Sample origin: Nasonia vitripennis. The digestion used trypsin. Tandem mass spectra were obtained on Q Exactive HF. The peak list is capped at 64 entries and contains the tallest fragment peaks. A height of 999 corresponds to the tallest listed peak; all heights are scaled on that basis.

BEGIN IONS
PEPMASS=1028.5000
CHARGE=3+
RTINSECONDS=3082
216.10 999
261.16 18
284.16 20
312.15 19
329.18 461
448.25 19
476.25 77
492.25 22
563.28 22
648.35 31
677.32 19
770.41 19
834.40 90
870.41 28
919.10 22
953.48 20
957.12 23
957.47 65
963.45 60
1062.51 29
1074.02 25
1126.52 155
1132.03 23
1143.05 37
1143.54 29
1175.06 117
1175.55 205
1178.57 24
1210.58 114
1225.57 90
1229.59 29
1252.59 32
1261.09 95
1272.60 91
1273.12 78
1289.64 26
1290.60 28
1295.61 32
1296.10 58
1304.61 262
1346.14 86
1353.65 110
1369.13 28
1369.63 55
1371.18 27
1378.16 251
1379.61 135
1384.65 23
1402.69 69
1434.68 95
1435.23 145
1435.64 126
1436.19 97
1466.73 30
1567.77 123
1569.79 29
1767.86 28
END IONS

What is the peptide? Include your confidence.
- SQIFSTASDNQHTVTIQVYEGERPM[+15.9949]TK [99%]

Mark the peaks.
ion	m/z
y4	492.25
y5	648.35
y7	834.40
y8	963.45
y9	1126.52
y10	1225.57
y11	1353.65
y11^2	677.32
y12	1466.73
y13	1567.77
y15	1767.86
y18^2	1074.02
y20^2	1175.06
y21^2	1210.58
y22^2	1261.09
y23^2	1304.61
y24^2	1378.16
y24^3	919.10
y25^2	1434.68
b2	216.10
b3	329.18
b4	476.25
b5	563.28
y7-64	770.41
y9-64	1062.51
y11-64	1289.64
y20-64^2	1143.05
y21-64^2	1178.57
y22-17^2	1252.59
y23-18^2	1295.61
y23-17^2	1296.10
y24-64^2	1346.14
y24-18^2	1369.13
y24-17^2	1369.63
y25-64^2	1402.69
b3-17	312.15
a4	448.25
internal IF	261.16